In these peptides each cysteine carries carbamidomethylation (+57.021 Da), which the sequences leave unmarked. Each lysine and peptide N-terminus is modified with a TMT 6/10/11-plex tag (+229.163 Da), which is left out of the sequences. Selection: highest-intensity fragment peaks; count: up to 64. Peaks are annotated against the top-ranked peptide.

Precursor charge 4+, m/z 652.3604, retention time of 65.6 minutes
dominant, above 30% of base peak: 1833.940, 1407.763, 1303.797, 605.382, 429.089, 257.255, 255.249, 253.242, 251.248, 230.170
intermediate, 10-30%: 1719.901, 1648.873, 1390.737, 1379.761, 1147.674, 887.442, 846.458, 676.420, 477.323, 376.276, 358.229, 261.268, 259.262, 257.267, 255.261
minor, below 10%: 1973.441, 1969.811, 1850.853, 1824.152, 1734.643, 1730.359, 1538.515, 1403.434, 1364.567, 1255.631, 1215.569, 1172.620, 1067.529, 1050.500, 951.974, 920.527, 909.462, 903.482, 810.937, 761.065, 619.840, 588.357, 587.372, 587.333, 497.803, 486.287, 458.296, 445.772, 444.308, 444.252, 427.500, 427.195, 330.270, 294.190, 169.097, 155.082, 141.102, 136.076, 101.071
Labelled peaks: 376.276 y1+ | 477.323 y2+ | 605.382 y3+ | 676.420 y4+ | 358.229 b1+ | 486.287 b2+ | 587.333 b3+ | 887.442 b6+ | 1050.500 b7+ | 1407.763 b8+ | 1648.873 b11+ | 1719.901 b12+ | 1833.940 b13+ | 587.372 y3-H2O+ | 588.357 y3-NH3+ | 294.190 y3-H2O++ | 1390.737 b8-NH3+ | 458.296 a2+ | 1379.761 a8+ | 427.195 internal PGSAN | 101.071 immonium Q | 136.076 immonium Y | 230.170 cleaved tag
Hits:
1) QQTGQDYKPGSANPAQTK, probability 0.99
Formula: C104[13C]12H187N28[15N]3O36
Precursor error: +2.2 ppm
Backbone bonds with an ion: 13 of 17
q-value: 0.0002
Protein's organism: Cyprinodon variegatus
Neutral mass: 2605.412 Da

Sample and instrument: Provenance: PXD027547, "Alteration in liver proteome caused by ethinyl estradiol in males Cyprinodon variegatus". Sampled organism(s): Cyprinodon variegatus. Sample details: run type: fraction series; material: liver; sex: male; TMT mix: 5 ethinyl estradiol 100 ng/L pools and 5 solvent control (DMSO) pools; time: 7 days exposure. The digest was prepared with trypsin. Acquisition was done on LTQ Orbitrap Elite.